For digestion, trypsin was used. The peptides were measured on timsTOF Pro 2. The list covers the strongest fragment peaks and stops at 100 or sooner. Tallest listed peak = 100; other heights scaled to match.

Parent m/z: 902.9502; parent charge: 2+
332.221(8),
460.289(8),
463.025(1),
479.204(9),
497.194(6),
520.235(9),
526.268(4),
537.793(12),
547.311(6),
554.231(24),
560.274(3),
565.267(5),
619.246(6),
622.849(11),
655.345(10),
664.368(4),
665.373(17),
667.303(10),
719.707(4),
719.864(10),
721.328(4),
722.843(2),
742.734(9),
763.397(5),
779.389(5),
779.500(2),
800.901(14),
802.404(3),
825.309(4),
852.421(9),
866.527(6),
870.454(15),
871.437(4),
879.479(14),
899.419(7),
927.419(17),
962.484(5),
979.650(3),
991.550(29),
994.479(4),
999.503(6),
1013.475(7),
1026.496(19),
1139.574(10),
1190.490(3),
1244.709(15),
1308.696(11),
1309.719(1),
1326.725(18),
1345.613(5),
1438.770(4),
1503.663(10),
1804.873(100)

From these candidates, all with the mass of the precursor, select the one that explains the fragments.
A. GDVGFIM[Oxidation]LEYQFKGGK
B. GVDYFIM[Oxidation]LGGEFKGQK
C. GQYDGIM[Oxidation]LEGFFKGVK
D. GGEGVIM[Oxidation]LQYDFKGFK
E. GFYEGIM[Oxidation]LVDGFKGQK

Best fit: E

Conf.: almost certain
Annotated peaks: {"y4": 460.289, "b4": 497.194, "b5": 554.231, "y6": 664.368, "b6": 667.303, "y7": 779.389, "y14^2": 800.901, "b8": 927.419, "y9": 991.550, "b9": 1026.496, "y12": 1308.696, "b12": 1345.613, "parent": 1804.873}